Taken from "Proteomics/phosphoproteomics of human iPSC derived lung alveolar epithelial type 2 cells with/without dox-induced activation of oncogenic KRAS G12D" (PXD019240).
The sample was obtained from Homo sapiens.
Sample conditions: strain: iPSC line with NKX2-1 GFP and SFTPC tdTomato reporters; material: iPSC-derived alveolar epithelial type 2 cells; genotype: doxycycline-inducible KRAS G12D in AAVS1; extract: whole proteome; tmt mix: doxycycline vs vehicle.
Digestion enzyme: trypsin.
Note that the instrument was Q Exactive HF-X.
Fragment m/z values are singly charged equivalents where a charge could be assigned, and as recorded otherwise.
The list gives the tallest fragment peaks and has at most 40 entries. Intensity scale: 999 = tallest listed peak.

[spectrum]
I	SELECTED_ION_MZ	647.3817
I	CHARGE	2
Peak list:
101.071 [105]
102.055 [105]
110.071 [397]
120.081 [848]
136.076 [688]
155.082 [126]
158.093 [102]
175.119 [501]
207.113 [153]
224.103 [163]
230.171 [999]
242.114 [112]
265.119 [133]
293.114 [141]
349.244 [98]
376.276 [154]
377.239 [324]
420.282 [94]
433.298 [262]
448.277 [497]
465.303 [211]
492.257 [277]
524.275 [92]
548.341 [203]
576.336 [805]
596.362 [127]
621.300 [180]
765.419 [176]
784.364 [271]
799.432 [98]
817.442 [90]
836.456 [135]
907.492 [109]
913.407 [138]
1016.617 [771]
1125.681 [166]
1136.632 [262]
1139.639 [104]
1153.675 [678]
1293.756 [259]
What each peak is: tag ion (230.171); Imm-Y (136.076); y1 (175.119); y7-NH3²⁺ (377.239); precursor (1293.756); b4 (765.419); b5 (836.456); b6 (907.492); Imm-Q (101.071); y1-NH3 (158.093); b2 (524.275)
Putative IDs:
  [TMT6plex]-MYLQAAIVR, secure, 99%
Modifications: a TMT 6/10/11-plex tag on the N-terminus | Elemental formula: C56[13C]4H101N14[15N]O14S | Precursor error: +0.8 ppm | Intensity explained: 31% | Bond coverage: 5 of 8 | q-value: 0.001 | From protein: Cullin-2 (CUL2, Q13617) | Residues: 678-686